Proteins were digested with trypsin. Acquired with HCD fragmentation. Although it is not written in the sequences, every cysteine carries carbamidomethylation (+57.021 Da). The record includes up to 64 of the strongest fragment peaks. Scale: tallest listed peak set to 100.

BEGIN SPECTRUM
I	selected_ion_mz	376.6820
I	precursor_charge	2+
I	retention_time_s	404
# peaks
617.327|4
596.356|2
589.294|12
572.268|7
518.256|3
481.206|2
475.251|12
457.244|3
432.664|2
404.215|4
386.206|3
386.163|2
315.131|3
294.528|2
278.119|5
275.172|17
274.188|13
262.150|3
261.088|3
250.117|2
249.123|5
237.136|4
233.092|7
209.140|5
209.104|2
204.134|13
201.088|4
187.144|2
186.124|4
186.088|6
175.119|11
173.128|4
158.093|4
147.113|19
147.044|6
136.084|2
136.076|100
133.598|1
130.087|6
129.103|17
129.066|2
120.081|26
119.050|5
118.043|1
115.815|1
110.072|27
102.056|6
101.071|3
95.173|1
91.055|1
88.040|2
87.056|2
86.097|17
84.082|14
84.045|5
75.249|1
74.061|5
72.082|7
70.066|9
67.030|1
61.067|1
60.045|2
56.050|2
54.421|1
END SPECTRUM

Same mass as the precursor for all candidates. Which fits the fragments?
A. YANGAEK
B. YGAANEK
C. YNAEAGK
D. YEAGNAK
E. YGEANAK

Option C, YNAEAGK.

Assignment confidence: firm
Assignments:
84.045 → immonium E-H2O
84.082 → immonium K-NH3
87.056 → immonium N
101.071 → int AG-CO
102.056 → immonium E
129.066 → int AG
129.103 → y(1)-H2O
130.087 → y(1)-NH3
136.076 → immonium Y
147.113 → y(1)
158.093 → int NA-CO
186.088 → int NA
186.124 → y(2)-H2O
201.088 → int AE
204.134 → y(2)
250.117 → a(2)
261.088 → b(2)-NH3
275.172 → y(3)
315.131 → int NAE
386.206 → y(4)-H2O
404.215 → y(4)
457.244 → y(5)-H2O
475.251 → y(5)
572.268 → y(6)-NH3
589.294 → y(6)